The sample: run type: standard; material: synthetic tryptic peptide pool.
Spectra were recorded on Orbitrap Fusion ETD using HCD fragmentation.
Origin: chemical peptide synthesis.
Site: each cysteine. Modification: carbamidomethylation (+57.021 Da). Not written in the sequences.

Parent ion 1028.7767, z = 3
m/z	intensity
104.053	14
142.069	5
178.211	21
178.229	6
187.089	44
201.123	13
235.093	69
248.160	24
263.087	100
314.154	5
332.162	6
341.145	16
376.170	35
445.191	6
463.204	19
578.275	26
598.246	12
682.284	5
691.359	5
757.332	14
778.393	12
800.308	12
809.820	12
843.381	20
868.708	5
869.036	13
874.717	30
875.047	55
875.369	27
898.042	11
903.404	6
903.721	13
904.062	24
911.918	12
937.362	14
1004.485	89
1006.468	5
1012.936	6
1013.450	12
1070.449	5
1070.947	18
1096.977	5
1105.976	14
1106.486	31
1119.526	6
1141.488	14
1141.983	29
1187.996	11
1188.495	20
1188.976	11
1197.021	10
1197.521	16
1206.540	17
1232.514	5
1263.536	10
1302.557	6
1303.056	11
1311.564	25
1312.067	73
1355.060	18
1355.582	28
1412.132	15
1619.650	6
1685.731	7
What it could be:
1. MMLSPDQAADSDHPSSAHSDPESLGGTDTK, 99%
Modifications: none
Chemical formula: C124H194N36O52S2
Monoisotopic mass: 3083.3084 Da
Explained intensity: 70%
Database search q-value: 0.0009
Neutral mass: 3083.308 Da
Fragment assignments: 263.087 is b2+, 1004.485 is y10+, 1312.067 is y26++ isotope, 235.093 is a2+, 376.170 is b3+, 1106.486 is y22++ isotope, 1141.983 is y23++ isotope, 1355.582 is y27++ isotope, 578.275 is y6+, 1311.564 is y26++, 904.062 is y27+++ isotope, 248.160 is y2+, 843.381 is y17++, 463.204 is b4+, 1355.060 is y27++, 1206.540 is y12+, 341.145 is int(PDQ), 1197.521 is y24-NH3++ isotope, 104.053 is imm M, 1141.488 is y23++, 1105.976 is y22++, 201.123 is int(LS), 903.721 is y27+++, 1013.450 is y20++ isotope, 598.246 is int(PDQAAD), 911.918 is y18++, 778.393 is y8+, 1303.056 is y26-NH3++, 1188.976 is b23-NH3++, 1197.021 is y24-NH3++, 1685.731 is y17+, 1119.526 is y11+, 332.162 is int(MLS), 445.191 is b4-H2O+, 1012.936 is y20++, 903.404 is y18-NH3++, 1070.449 is y21++, 314.154 is int(MLS-H2O), 691.359 is y7+, 1096.977 is y22-H2O++